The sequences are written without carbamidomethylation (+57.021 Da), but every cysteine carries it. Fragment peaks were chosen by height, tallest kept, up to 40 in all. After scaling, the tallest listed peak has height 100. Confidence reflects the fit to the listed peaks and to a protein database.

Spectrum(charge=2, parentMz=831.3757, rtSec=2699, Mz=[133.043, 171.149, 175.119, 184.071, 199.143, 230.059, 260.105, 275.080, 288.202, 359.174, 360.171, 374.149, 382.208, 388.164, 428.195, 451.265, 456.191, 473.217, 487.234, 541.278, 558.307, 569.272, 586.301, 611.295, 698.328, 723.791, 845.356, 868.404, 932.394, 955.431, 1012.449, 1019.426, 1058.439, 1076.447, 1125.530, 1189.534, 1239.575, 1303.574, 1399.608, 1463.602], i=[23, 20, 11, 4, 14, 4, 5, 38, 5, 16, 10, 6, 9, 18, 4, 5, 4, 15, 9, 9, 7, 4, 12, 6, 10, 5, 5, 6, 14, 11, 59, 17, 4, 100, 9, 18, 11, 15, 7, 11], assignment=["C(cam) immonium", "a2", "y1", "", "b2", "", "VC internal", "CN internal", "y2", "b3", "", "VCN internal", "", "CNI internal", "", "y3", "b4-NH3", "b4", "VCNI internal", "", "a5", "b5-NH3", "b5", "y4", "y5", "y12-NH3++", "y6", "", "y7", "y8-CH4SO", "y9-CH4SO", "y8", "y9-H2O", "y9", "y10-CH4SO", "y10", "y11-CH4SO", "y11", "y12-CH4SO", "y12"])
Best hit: VVCNIGSSM[Oxidation]SCYLR [firm, 99%]
Mods: oxidation on M9 | Chemical formula: C67H112N20O23S3 | Calculated mass: 1660.7371 Da | Explained intensity: 92% | Bonds covered: 12 of 13 | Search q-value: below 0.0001 | Protein: Apolipophorins (100120378, A0A7M7G5E8) | Location: 2914-2927 | Organism: Nasonia vitripennis | Order not fixed by the main ion series: none

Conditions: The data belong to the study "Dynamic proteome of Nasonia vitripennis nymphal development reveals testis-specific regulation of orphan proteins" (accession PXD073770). Taxonomy: Nasonia vitripennis. The peptides result from digestion with trypsin. The instrument used was Q Exactive HF.